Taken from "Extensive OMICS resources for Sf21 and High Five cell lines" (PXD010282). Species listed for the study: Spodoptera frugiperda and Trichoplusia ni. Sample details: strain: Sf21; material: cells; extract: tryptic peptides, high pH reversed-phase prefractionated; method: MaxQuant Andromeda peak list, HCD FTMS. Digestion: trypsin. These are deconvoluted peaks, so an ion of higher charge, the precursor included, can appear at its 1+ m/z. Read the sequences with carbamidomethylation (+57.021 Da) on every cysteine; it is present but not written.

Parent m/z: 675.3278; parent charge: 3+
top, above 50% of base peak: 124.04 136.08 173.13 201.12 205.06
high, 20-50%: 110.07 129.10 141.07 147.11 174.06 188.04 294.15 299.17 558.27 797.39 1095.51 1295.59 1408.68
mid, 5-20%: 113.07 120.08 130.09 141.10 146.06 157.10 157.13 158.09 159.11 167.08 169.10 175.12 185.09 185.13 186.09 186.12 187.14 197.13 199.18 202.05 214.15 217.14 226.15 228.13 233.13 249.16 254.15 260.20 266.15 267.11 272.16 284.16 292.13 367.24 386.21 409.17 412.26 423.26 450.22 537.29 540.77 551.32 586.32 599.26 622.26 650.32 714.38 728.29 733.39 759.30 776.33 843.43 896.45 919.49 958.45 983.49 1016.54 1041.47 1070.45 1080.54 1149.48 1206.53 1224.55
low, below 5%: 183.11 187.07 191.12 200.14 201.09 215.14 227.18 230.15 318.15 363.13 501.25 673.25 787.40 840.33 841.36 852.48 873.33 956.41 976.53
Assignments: 147.11 is y1, 260.20 is y2, 423.26 is y3, 551.32 is y4, 714.38 is y5, 843.43 is y6, 958.45 is y7, 1095.51 is y8, 1224.55 is y9, 1295.59 is y10, 1408.68 is y11, 205.06 is b2, 318.15 is b3, 129.10 is y1-H2O, 130.09 is y1-NH3, 1206.53 is y9-H2O, 141.07 is b2-CH4SO, 254.15 is b3-CH4SO, 299.17 is int(LNA), 412.26 is int(LNAL), 110.07 is H immonium, 136.08 is Y immonium
Likeliest peptide: GM[Oxidation]LNALLAEHDEYQYLK
Match probability: 90%
Next best: nothing close
PTMs: oxidation on M2 | Formula: C90H138N22O29S | Calculated monoisotopic mass: 2022.9721 Da | Precursor mass error: -5.2 ppm | Share of listed intensity explained: 34% | Bonds covered: 13 of 16 | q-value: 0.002 | Precursor neutral mass: 2022.962 Da